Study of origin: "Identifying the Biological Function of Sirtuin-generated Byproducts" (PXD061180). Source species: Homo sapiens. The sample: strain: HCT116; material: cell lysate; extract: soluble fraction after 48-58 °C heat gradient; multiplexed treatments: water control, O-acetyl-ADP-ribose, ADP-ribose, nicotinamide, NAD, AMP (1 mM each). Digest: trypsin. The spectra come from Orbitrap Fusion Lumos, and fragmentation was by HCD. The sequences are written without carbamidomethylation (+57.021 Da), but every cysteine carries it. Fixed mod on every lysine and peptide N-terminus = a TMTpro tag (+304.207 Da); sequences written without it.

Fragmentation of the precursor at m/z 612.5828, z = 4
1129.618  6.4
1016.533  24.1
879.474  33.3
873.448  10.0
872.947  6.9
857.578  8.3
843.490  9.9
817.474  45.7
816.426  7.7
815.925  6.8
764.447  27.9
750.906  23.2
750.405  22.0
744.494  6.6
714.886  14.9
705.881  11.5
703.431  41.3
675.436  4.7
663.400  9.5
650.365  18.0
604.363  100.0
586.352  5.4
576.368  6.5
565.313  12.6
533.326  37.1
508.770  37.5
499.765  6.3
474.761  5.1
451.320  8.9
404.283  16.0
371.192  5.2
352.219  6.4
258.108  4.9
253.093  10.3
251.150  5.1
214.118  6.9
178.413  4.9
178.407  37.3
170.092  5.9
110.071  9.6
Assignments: 451.320 y1 +K; 663.400 y3 +ET(-h2o); 764.447 y4 +T; 879.474 y5 +D; 1016.533 y6 +H; 508.770 y6²⁺; 1129.618 y7 +I; 565.313 y7²⁺; 650.365 y9²⁺ +GI; 714.886 y10²⁺ +E; 750.405 y11²⁺ +A; 815.925 y12²⁺ +M; 872.947 y13²⁺ +N; 404.283 b1 +V; 533.326 b2 +E; 604.363 b3 +A; 703.431 b4 +V; 817.474 b5 +N; 499.765 y6-H2O²⁺; 705.881 y10-H2O²⁺; 586.352 b3-H2O; 576.368 a3; 675.436 a4; 214.118 int. VN; 251.150 int. IH; 253.093 int. HD; 258.108 int. AEG; 371.192 int. AEGI; 110.071 immonium H; 750.906 y11²⁺ iso1; 816.426 y12²⁺ iso1; 873.448 y13²⁺ iso1
Peptide: VEAVNMAEGIIHDTET(-h2o)K [40%]; else VEAVNMAEGIIHDT(-h2o)ETK [30%]; else VEAVNMAEGIIHDTE(-h2o)TK [20%]
The peaks do not settle the modification site.
Protein: Stress-70 protein, mitochondrial (HSPA9, P38646) | Neutral mass: 2446.302 Da